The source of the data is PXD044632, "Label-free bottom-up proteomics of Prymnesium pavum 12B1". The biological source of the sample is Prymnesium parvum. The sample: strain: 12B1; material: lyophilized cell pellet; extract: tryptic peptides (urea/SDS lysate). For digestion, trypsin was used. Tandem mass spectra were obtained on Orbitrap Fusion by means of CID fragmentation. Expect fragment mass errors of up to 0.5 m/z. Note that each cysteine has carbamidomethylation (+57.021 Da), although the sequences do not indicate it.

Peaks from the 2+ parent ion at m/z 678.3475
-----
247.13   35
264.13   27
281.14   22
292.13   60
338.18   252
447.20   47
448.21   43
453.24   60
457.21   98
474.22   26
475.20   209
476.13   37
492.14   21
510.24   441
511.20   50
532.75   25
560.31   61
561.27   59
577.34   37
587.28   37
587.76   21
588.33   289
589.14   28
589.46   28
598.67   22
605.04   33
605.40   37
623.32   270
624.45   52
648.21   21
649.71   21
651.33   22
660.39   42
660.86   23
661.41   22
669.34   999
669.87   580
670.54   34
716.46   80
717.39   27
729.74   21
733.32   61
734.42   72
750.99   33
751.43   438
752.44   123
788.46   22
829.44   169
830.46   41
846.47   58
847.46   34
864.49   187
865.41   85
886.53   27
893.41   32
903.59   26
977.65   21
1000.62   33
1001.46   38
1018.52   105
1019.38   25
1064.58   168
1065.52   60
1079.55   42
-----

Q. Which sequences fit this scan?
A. QYSLIQLGDYR [secure, 99%]

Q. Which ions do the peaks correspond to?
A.
669.34,parent-H2O^2
510.24,y4
751.43,y6
588.33,b5-NH3
623.32,y5
338.18,y2
475.20,b4-NH3
864.49,y7
829.44,b7-NH3
1064.58,y9
752.44,y6 13C
1018.52,b9
865.41,y7 13C
716.46,b6-NH3
734.42,y6-NH3
1065.52,y9 13C
453.24,y3
292.13,b2
624.45,y5 13C
511.20,y4 13C
830.46,b7-NH3 13C
1001.46,b9-NH3
587.28,b5-H2O
476.13,b4-NH3 13C
577.34,a5
589.14,b5-NH3 13C
264.13,a2
717.39,b6-NH3 13C
886.53,b8-NH3
474.22,b4-H2O
903.59,b8
1019.38,b9 13C
532.75,y9^2

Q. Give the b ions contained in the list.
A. b2, b8 and b9.

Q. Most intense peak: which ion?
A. Assignment for m/z 669.34: parent-H2O^2, i.e. the whole peptide after loss of water.

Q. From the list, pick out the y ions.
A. y2, y3, y4, y5, y6, y7 and y9.

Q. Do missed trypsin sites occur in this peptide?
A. Zero.